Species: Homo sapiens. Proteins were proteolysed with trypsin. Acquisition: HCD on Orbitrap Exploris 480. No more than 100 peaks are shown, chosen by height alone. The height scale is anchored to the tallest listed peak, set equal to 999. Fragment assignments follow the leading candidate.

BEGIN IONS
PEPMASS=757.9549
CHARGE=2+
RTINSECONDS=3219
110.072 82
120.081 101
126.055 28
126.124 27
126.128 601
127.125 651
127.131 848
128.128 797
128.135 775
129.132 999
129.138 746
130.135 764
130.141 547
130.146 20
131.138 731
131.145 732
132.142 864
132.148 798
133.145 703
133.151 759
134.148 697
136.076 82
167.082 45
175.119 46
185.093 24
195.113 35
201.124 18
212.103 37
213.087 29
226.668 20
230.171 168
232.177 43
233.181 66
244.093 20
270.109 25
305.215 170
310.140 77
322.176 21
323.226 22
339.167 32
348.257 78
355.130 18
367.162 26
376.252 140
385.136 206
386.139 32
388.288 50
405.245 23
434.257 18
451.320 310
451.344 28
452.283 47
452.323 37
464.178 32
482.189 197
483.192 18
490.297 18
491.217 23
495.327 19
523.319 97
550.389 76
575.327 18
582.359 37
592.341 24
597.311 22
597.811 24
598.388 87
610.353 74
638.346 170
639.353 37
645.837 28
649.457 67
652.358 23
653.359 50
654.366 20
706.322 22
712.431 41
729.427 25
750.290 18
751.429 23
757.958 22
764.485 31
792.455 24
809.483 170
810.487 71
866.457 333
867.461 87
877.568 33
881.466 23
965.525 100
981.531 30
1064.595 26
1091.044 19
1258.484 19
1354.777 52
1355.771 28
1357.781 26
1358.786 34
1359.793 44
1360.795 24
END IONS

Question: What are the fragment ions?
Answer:
- 120.081: imm(F)
- 126.124: reporter ion
- 126.128: reporter ion
- 127.125: reporter ion
- 127.131: reporter ion
- 128.128: reporter ion
- 128.135: reporter ion
- 129.132: reporter ion
- 129.138: reporter ion
- 130.135: reporter ion
- 130.141: reporter ion
- 130.146: reporter ion
- 131.138: reporter ion
- 131.145: reporter ion
- 132.142: reporter ion
- 132.148: reporter ion
- 133.145: reporter ion
- 133.151: reporter ion
- 134.148: reporter ion
- 305.215: intact tag
- 348.257: a1
- 376.252: b1
- 451.320: y1
- 452.323: y1 13C
- 491.217: int FDLD
- 495.327: a2
- 523.319: b2
- 550.389: y2
- 610.353: a3
- 638.346: b3
- 639.353: b3 13C
- 649.457: y3
- 751.429: b4
- 757.958: parent++
- 764.485: y4
- 866.457: b5
- 867.461: b5 13C
- 877.568: y5
- 965.525: b6
- 1064.595: b7

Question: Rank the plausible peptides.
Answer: (tmtpro)-AFDLDVVK(tmtpro) [very high]

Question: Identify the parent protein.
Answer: Splicing factor 3A subunit 1 (SF3A1, Q15459), residues 161 to 168.

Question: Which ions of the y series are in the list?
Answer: y1, y2, y3, y4 and y5.

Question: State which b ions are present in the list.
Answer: b1, b2, b3, b4, b5, b6 and b7.

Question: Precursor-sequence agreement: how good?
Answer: The error is -3.2 ppm, given a calculated m/z of 757.9573.